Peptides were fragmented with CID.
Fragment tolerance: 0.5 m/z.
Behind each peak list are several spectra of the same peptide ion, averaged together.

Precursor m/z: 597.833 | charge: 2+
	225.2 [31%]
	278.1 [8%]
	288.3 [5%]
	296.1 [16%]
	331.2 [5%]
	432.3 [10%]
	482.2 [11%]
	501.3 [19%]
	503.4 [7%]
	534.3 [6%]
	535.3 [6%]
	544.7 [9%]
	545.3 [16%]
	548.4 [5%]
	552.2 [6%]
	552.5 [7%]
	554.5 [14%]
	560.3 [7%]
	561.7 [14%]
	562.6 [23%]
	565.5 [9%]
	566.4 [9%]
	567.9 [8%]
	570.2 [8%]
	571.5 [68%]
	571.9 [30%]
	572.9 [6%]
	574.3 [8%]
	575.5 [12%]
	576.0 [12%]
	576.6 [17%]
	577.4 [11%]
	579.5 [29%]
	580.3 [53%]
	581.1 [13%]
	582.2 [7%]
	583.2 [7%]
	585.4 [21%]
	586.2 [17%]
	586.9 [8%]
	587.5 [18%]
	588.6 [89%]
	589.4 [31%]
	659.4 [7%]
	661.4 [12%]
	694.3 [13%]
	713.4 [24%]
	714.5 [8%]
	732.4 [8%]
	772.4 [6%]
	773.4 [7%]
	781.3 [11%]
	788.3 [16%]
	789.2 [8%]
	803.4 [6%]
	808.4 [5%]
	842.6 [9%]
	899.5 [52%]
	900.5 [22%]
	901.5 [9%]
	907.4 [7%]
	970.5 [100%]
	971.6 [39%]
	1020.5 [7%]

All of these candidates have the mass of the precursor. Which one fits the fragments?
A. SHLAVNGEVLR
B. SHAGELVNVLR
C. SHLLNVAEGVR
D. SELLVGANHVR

Select B (SHAGELVNVLR). Count the b and y ions that match: 8 for A, 14 for B, 7 for C and 2 for D.

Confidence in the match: high
Assignments: 970.5 (y9), 588.6 (p-H2O++), 899.5 (y8), 971.6 (y9 isotope), 225.2 (b2), 713.4 (y6), 900.5 (y8 isotope), 501.3 (y4), 296.1 (b3), 554.5 (y10++), 694.3 (b7), 482.2 (b5), 842.6 (y7), 714.5 (y6 isotope), 278.1 (b3-H2O), 1020.5 (b10), 907.4 (b9), 808.4 (b8), 288.3 (y2)